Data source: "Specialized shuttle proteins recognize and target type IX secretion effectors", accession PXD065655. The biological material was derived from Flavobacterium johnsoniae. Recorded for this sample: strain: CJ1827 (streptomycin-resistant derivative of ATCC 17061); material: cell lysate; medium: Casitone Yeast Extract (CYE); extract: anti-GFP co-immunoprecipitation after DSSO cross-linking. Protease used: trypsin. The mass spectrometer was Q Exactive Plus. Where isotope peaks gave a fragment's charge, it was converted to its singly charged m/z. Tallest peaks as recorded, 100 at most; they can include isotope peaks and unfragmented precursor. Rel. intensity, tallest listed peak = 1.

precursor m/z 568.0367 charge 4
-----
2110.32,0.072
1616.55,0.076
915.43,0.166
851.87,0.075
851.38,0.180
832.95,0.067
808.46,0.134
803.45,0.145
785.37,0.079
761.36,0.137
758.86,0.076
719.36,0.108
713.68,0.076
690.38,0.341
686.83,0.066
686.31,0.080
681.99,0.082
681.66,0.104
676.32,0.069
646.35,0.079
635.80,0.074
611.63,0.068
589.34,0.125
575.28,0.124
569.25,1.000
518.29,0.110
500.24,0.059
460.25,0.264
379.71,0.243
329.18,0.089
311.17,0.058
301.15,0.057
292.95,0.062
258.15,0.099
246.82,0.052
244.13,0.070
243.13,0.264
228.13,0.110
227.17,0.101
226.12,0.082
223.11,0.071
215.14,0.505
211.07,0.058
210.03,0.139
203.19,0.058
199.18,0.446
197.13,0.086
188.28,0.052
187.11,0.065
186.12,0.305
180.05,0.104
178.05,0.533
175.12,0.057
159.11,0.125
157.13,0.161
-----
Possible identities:
#1 LLNVKDNTTGVDHTWN[+0.9840]GVER (prob. 99%)
PTMs: deamidation on N16
Monoisotopic mass: 2268.1135 Da
Precursor error: +1.9 ppm
Bond coverage: 11 of 19
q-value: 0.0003
Interpreted peaks: a(2) (199.18), y(4) (460.25), y(15)^2+ (851.38), y(16)^2+ (915.43), y(6) (761.36), y(5) (575.28), y(19)^3+ (719.36), y(18)^3+ (681.66), b(2) (227.17), int. TGV (258.15), y(12)^2+ (686.31), y(11)^2+ (635.80), y(8)^2+ (500.24), y(1) (175.12)